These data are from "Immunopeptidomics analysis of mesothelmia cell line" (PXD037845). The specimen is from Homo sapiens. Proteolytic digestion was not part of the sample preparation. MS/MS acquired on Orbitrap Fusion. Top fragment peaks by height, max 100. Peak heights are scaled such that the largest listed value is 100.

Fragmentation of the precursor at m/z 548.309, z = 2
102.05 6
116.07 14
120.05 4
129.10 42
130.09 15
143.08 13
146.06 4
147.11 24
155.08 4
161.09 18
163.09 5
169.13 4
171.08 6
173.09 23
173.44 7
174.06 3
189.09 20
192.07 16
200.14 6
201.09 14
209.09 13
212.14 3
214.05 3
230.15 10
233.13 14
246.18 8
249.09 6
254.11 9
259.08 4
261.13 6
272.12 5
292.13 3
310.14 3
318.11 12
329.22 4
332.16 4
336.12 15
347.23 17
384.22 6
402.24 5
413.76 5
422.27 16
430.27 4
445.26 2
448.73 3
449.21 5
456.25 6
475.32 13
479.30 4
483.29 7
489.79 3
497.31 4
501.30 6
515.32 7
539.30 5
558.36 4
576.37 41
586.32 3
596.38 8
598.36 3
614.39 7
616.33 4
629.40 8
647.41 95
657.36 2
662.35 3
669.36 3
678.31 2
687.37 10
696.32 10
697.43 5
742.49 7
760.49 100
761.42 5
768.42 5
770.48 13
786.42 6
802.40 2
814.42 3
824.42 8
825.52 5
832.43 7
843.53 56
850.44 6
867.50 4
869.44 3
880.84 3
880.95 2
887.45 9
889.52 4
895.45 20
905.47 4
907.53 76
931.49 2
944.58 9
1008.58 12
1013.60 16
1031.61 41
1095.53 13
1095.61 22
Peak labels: y(1)-H2O = 129.10 | y(1)-NH3 = 130.09 | y(1) = 147.11 | internal AT-H2O = 155.08 | a(2) = 161.09 | b(2)-H2O = 171.08 | internal AT = 173.09 | b(2) = 189.09 | internal TK-H2O = 212.14 | internal TK = 230.15 | internal M(ox)L-CO = 233.13 | y(2) = 246.18 | internal TM(ox) = 249.09 | internal M(ox)L = 261.13 | b(3)-CH4SO = 272.12 | b(3)-H2O = 318.11 | y(3)-H2O = 329.22 | internal M(ox)LA = 332.16 | b(3) = 336.12 | y(3) = 347.23 | internal ATKT = 402.24 | internal TKTV = 430.27 | y(8)-H2O^2 = 445.26 | b(4) = 449.21 | b(5)-CH4SO = 456.25 | y(4) = 475.32 | p-H2O^2 = 539.30 | y(5)-H2O = 558.36 | y(5) = 576.37 | y(6)-H2O = 629.40 | y(6) = 647.41 | y(7)-H2O = 742.49 | y(7) = 760.49 | b(8)-H2O = 832.43 | y(8)-CH4SO = 843.53 | b(8) = 850.44 | y(8)-H2O = 889.52 | y(8) = 907.53 | b(9)-H2O = 931.49 | y(9)-CH4SO = 944.58 | y(9) = 1008.58 | p = 1095.61
Sequences that fit: {"STM(ox)LATKTVK": "99%"}
PTMs: oxidation on M3 | Chemical formula: C46H86N12O16S | Theoretical neutral mass: 1094.6005 Da | Intensity explained: 64% | Bond coverage: 9 of 9 | Protein's organism: Homo sapiens | Residues the ladder does not order: none